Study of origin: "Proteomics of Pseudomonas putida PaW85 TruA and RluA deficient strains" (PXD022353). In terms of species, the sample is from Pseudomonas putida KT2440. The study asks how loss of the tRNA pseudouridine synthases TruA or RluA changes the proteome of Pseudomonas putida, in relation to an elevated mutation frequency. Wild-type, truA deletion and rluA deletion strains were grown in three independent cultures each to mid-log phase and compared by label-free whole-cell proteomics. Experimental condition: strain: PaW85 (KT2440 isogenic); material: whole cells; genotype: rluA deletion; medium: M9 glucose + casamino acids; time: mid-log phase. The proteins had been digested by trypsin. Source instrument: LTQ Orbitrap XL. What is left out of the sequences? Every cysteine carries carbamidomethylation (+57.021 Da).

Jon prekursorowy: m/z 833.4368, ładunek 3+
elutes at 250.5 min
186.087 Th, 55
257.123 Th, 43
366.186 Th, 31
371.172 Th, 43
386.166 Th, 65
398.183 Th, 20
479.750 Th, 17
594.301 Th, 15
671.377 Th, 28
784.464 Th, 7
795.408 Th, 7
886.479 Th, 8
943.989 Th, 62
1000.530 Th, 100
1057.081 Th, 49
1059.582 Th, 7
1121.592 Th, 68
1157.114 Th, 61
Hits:
1) NAAEILDDAERQIFQIAEARPK (prob. 0.90)
Modifications: none; Backbone bonds with an ion: 9 of 21; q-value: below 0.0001; Protein match: Replicative DNA helicase (dnaB, Q88DF2); Measured neutral mass: 2497.289 Da; Order not fixed by the main ion series: N1-A2, D8-I13, F14-Q15, A17-K22
Annotation: b2 186.087 | b3 257.123 | b4 386.166 | y6 671.377 | y7 784.464 | y15++ 886.479 | y16++ 943.989 | y17++ 1000.530 | y18++ 1057.081 | y9 1059.582 | y19++ 1121.592 | y20++ 1157.114